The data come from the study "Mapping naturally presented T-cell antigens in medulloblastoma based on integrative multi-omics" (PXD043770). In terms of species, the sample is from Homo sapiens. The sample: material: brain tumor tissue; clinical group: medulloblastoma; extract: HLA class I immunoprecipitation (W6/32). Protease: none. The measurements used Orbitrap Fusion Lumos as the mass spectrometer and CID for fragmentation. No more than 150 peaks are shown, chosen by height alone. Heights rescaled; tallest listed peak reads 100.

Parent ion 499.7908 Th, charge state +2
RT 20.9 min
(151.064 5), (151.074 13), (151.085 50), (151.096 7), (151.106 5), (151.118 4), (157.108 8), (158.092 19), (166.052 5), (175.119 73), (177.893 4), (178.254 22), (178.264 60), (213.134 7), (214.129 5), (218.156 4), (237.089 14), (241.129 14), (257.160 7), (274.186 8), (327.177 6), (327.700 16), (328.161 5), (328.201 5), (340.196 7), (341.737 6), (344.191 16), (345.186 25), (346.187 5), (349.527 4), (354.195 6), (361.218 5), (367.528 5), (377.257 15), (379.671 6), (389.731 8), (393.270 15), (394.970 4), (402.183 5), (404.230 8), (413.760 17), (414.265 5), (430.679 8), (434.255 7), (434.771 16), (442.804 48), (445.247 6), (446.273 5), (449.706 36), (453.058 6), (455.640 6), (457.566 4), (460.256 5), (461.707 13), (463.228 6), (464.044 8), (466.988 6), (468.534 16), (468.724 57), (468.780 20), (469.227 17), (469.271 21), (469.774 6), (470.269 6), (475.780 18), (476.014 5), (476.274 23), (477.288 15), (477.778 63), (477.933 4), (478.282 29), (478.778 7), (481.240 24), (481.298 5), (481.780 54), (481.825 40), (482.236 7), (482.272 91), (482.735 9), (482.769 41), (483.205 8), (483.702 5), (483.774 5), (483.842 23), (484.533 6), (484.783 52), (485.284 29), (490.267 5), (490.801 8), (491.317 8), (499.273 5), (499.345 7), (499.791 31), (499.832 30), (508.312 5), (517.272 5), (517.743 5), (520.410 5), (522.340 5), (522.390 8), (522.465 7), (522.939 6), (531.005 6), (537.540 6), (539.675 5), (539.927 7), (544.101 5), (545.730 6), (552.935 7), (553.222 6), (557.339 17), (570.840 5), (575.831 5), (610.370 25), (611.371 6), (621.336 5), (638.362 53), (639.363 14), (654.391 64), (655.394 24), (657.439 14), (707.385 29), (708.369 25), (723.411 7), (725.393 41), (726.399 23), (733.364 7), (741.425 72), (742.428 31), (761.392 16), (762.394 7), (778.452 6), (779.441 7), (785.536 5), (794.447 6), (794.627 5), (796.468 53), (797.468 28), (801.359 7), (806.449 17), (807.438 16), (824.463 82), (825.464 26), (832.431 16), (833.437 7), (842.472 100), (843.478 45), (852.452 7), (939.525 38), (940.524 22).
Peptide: RTSPPVSVR
Probability correct: 99%
PTMs: none | Precursor error: +0.2 ppm | Explained intensity: 41% | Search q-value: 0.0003 | Measured neutral mass: 997.567 Da | Order not shown by the fragments: P5-V6
Peak labels: y1-18 (157.108); y1-17 (158.092); y1 (175.119); b2-17 (241.129); y2-17 (257.160); y2 (274.186); b3-18 (327.177); y6^2 (327.700); b3-17 (328.161); y6^2+i (328.201); y3-17 (344.191); b3 (345.186); b3+i (346.187); b7-18^2 (354.195); y3 (361.218); precursor^2 (499.791); y5 (557.339); a6 (610.370); a6+i (611.371); b6-17 (621.336); b6 (638.362); b6+i (639.363); y6 (654.391); y6+i (655.394); b7-18 (707.385); b7-17 (708.369); y7-18 (723.411); b7 (725.393); b7+i (726.399); y7 (741.425); y7+i (742.428); a8 (796.468); a8+i (797.468); b8-18 (806.449); b8-17 (807.438); b8 (824.463); b8+i (825.464); y8 (842.472); y8+i (843.478)